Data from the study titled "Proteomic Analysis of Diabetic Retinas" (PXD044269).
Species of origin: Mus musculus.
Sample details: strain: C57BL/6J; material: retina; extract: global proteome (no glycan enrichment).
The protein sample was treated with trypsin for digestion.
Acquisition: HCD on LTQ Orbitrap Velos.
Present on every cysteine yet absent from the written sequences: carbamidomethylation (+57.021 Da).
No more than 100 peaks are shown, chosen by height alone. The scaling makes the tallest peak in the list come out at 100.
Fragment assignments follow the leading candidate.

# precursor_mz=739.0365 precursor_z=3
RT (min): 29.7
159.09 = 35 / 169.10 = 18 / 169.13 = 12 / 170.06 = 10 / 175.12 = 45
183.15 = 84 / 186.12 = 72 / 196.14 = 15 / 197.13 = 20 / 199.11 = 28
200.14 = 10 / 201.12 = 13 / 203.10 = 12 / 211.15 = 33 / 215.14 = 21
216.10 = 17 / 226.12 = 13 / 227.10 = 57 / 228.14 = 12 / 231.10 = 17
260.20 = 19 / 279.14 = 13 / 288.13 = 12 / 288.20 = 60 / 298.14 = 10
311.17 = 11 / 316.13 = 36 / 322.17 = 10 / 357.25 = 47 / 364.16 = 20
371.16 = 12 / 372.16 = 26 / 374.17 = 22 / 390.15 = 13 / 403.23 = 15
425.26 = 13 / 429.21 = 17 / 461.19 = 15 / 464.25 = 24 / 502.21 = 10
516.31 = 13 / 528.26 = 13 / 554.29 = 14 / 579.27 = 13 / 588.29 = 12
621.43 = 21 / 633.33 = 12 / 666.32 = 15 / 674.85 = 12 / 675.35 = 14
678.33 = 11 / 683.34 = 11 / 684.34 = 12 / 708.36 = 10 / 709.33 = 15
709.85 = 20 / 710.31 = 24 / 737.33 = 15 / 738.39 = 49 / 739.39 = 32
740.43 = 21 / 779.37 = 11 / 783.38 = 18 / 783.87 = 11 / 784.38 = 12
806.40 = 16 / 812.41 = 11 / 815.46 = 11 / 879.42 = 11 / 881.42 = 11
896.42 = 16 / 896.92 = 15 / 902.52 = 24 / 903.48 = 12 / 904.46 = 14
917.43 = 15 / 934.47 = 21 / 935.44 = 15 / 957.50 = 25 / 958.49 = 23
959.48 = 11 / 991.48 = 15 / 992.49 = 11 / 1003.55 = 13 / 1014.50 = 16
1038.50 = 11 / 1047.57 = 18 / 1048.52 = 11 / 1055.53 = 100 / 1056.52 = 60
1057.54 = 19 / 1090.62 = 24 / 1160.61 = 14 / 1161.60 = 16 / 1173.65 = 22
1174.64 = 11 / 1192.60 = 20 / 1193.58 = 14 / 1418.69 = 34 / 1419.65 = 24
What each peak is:
| m/z | ion |
|---|---|
| 175.12 | y1 +R |
| 288.20 | y2 +L |
| 425.26 | y3 +H |
| 683.34 | y5 +EE |
| 958.49 | y7 +FQ |
| 1055.53 | y8 +P |
| 528.26 | y8^2 |
| 1192.60 | y9 +H |
| 1418.69 | y11 +PE |
| 709.85 | y11^2 |
| 783.38 | y12^2 +F |
| 896.42 | y14^2 +PE |
| 311.17 | b3 +NVP |
| 666.32 | y5-NH3 |
| 1038.50 | y8-NH3 |
| 588.29 | y9-NH3^2 |
| 633.33 | b6-NH3 |
| 186.12 | a2 |
| 364.16 | int PEH |
| 374.17 | int PEF |
| 783.87 | y12^2 13C |
| 784.38 | y12^2 13C2 |
| 896.92 | y14^2 13C |
| 1056.52 | y8 13C |
Candidate sequences:
1. NVPLPEFPEHPFQEEHLR, secure
Modified residues: none
Chemical formula: C102H147N27O29
Bond coverage: 11 of 17
From protein: Insulin-degrading enzyme (Ide, Q9JHR7)
Taxon: Mus musculus